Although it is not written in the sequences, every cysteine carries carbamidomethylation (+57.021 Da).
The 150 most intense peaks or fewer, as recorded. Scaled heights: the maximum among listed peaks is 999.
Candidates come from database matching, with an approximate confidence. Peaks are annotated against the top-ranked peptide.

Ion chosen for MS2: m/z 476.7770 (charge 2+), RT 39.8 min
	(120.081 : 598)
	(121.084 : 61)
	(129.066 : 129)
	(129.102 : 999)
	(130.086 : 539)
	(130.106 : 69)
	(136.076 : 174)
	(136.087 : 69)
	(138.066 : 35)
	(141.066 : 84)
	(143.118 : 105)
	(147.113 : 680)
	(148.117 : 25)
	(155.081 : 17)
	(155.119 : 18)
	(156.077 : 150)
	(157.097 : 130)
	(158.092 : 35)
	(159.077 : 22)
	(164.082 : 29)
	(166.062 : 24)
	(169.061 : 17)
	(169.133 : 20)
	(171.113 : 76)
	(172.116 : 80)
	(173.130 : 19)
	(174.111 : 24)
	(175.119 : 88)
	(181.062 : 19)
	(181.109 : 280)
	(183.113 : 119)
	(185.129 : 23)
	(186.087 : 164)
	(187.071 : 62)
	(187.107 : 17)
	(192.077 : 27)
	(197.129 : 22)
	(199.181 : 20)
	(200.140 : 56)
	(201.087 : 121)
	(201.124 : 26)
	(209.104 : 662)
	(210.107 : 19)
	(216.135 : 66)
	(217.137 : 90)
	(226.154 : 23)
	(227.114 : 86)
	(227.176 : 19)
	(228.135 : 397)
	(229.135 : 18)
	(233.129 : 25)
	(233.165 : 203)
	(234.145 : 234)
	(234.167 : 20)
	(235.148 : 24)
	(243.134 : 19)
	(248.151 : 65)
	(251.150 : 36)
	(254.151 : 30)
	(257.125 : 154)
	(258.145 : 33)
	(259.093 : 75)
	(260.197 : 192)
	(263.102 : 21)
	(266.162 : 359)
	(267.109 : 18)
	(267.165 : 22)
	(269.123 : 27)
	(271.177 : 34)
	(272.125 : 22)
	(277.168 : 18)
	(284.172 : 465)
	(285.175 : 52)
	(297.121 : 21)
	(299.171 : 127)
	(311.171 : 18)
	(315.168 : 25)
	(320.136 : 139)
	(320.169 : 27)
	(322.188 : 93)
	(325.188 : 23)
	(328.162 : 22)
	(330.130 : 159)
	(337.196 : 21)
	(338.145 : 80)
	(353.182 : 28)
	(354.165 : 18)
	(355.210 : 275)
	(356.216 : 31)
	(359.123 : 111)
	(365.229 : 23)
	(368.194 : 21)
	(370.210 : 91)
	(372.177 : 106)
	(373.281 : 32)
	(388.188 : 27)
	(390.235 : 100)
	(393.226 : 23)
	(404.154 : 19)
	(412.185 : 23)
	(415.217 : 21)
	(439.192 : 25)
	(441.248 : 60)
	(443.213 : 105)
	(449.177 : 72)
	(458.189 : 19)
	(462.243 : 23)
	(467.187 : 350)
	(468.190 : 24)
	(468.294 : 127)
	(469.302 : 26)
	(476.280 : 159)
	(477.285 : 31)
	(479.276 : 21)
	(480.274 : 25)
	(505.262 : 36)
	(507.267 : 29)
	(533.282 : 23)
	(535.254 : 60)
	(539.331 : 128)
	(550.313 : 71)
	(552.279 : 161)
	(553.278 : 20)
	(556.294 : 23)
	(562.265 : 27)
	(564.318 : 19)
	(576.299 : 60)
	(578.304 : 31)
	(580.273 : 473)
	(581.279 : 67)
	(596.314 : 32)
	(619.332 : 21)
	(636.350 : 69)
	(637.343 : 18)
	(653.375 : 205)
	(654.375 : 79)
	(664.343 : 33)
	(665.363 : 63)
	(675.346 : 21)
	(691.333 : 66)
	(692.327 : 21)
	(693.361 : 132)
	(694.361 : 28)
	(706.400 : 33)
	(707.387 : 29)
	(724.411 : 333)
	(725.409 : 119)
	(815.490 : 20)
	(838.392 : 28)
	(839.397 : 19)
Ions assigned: y1 +K at 147.113 | y2 +L at 260.197 | y3 +L at 373.281 | y7 at 815.490 | b2 +HA at 209.104 | b3 +E at 338.145 | b4 +E at 467.187 | b5 +L at 580.273 | b6 +L at 693.361 | y1-18 at 129.102 | y1-17 at 130.086 | b3-18 at 320.136 | b4-18 at 449.177 | b5-18 at 562.265 | b6-18 at 675.346 | a2 at 181.109 | a4 at 439.192 | a5 at 552.279 | a6 at 665.363 | int. AEE at 330.130 | int. EEL-18 at 354.165 | int. ELL at 356.216 | int. EEL at 372.177 | int. AEEL at 443.213 | int. ELLL at 469.302 | y1-18 M+1 at 130.106 | y1 M+1 at 148.117 | b2 M+1 at 210.107 | b4 M+1 at 468.190 | a5 M+1 at 553.278 | b5 M+1 at 581.279 | b6 M+1 at 694.361
Likeliest peptide: HAEELLLK, 99%
Modifications: none
Formula: C43H73N11O13
Calculated mass: 951.5389 Da
Error: +0.5 ppm
Bond coverage: 7 of 7
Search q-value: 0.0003
Protein: DNA repair protein RecN (recN, Q73N55)
Precursor neutral mass: 951.539 Da
Order not shown by the fragments: none
Looks chimeric with: IFDADGVSK, 2+, precursor 476.24. Ions: y2 at 234.145 | y4 at 390.235 | y5 at 505.262 | y6 at 576.299 | y8 at 838.392

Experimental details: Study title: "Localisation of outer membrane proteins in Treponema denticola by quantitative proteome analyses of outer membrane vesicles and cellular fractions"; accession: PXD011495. Source species: Treponema denticola ATCC 35405. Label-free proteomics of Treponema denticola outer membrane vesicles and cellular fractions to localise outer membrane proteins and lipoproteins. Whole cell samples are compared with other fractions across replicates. Experimental condition: strain: ATCC 35405. The digesting enzyme was trypsin. Tandem mass spectra were obtained on Q Exactive by means of HCD fragmentation.